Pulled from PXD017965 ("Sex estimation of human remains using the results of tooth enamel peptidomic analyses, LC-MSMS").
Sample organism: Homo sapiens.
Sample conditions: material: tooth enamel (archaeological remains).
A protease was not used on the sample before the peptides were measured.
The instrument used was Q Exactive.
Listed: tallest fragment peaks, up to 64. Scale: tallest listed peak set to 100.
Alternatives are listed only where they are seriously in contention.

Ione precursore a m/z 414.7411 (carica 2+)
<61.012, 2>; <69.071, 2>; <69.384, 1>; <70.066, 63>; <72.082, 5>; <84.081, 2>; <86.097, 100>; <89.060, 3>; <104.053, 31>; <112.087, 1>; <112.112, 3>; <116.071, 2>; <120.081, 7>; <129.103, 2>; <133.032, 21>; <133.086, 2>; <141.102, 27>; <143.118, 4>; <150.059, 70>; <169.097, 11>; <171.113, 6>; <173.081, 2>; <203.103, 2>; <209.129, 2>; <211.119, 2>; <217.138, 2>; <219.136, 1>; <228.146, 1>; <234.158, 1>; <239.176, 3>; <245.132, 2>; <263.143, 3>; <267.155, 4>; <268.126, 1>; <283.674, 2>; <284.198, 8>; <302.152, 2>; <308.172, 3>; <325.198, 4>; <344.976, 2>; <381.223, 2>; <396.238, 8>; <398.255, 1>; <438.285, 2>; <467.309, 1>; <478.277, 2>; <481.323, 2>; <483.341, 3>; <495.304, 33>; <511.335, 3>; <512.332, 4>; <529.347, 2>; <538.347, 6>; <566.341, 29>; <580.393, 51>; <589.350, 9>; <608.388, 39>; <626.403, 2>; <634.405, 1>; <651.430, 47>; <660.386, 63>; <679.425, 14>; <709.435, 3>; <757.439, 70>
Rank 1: APARLGIM (confidence 99%)
Elemental formula: C36H65N11O9S; Matched intensity: 81%; Bonds covered: 6 of 7; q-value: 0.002; Protein: Ameloblastin (AMBN, Q9NP70); Order taken from the database: L5-G6
Ions assigned:
- 86.097: imm(L/I)
- 757.439: y7
- 150.059: y1
- 70.066: imm(P)
- 660.386: y6
- 651.430: a7
- 608.388: int. PARLGI
- 495.304: int. PARLG
- 104.053: imm(M)
- 566.341: b6
- 141.102: a2
- 679.425: b7
- 169.097: b2
- 589.350: y5
- 284.198: int. LGI
- 396.238: b4
- 171.113: int. LG
- 538.347: a6
- 325.198: int. PAR
- 143.118: int. LG-CO
- 263.143: y2
- 283.674: b6++
- 245.132: y2-H2O
- 438.285: int. PARL
- 302.152: y3-H2O
- 398.255: int. ARLG
- 112.087: imm(R-NH3)
- 228.146: int. AR